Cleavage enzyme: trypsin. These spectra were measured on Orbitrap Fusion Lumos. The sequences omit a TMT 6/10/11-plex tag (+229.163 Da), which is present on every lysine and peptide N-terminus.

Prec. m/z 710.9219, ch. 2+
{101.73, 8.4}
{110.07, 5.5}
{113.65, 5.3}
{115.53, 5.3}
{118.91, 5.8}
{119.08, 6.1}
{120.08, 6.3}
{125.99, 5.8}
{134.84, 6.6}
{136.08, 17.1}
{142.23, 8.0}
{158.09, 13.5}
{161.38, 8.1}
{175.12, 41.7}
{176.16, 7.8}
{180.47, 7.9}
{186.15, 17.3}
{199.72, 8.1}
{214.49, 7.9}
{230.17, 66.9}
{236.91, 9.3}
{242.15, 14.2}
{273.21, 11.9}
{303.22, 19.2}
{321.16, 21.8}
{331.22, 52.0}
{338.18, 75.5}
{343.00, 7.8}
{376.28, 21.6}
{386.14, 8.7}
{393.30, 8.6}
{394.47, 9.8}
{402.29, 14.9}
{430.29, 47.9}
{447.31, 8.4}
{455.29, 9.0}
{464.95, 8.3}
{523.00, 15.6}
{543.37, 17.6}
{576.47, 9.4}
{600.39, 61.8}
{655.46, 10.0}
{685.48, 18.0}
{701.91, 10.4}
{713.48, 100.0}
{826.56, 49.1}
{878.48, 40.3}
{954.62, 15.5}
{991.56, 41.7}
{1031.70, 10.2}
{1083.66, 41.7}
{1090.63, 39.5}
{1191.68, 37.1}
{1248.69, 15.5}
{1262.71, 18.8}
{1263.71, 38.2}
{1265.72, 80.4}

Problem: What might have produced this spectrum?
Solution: TVLGLIQEYR
Conf.: near certain

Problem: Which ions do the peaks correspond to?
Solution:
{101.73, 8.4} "unknown"
{110.07, 5.5} "unknown"
{113.65, 5.3} "unknown"
{115.53, 5.3} "unknown"
{118.91, 5.8} "unknown"
{119.08, 6.1} "unknown"
{120.08, 6.3} "unknown"
{125.99, 5.8} "unknown"
{134.84, 6.6} "unknown"
{136.08, 17.1} "imm(Y)"
{142.23, 8.0} "unknown"
{158.09, 13.5} "y1-17"
{161.38, 8.1} "unknown"
{175.12, 41.7} "y1"
{176.16, 7.8} "unknown"
{180.47, 7.9} "unknown"
{186.15, 17.3} "unknown"
{199.72, 8.1} "unknown"
{214.49, 7.9} "unknown"
{230.17, 66.9} "whole tag"
{236.91, 9.3} "unknown"
{242.15, 14.2} "int(IQ)"
{273.21, 11.9} "unknown"
{303.22, 19.2} "a1"
{321.16, 21.8} "y2-17"
{331.22, 52.0} "b1"
{338.18, 75.5} "y2"
{343.00, 7.8} "unknown"
{376.28, 21.6} "unknown"
{386.14, 8.7} "unknown"
{393.30, 8.6} "unknown"
{394.47, 9.8} "unknown"
{402.29, 14.9} "a2"
{430.29, 47.9} "b2"
{447.31, 8.4} "unknown"
{455.29, 9.0} "unknown"
{464.95, 8.3} "unknown"
{523.00, 15.6} "unknown"
{543.37, 17.6} "b3"
{576.47, 9.4} "unknown"
{600.39, 61.8} "b4"
{655.46, 10.0} "unknown"
{685.48, 18.0} "a5"
{701.91, 10.4} "precursor-18^2"
{713.48, 100.0} "b5"
{826.56, 49.1} "b6"
{878.48, 40.3} "y7"
{954.62, 15.5} "b7"
{991.56, 41.7} "y8"
{1031.70, 10.2} "unknown"
{1083.66, 41.7} "b8"
{1090.63, 39.5} "y9"
{1191.68, 37.1} "unknown"
{1248.69, 15.5} "unknown"
{1262.71, 18.8} "unknown"
{1263.71, 38.2} "unknown"
{1265.72, 80.4} "unknown"